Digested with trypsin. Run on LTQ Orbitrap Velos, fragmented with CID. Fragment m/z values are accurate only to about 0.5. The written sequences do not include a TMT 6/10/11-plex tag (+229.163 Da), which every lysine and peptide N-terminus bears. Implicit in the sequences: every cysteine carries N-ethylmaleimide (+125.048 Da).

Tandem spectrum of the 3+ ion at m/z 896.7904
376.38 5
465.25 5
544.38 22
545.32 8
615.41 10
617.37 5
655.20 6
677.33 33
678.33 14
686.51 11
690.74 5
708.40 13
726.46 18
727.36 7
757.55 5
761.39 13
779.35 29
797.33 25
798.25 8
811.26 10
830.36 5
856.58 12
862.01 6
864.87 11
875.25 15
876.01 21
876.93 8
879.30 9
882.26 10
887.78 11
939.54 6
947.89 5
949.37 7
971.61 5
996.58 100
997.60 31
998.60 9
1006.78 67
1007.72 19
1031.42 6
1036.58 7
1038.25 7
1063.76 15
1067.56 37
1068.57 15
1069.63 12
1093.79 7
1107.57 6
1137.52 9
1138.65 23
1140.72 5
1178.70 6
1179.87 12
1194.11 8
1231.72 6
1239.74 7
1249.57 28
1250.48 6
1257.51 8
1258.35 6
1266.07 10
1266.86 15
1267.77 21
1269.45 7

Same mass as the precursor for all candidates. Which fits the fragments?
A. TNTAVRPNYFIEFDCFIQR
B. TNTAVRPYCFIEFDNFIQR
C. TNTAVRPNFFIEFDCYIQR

B, TNTAVRPYCFIEFDNFIQR. Matched b and y ions: 7 for A, 14 for B and 7 for C.

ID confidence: 99%
Peak labels: 617.37 (b4), 677.33 (y5), 678.33 (y5 iso1), 779.35 (y11 2+), 811.26 (b11 2+), 875.25 (b12 2+), 939.54 (y7), 1006.78 (b14 2+), 1036.58 (y15 2+), 1063.76 (b15 2+), 1137.52 (b16 2+), 1179.87 (y18 2+), 1257.51 (b18 2+)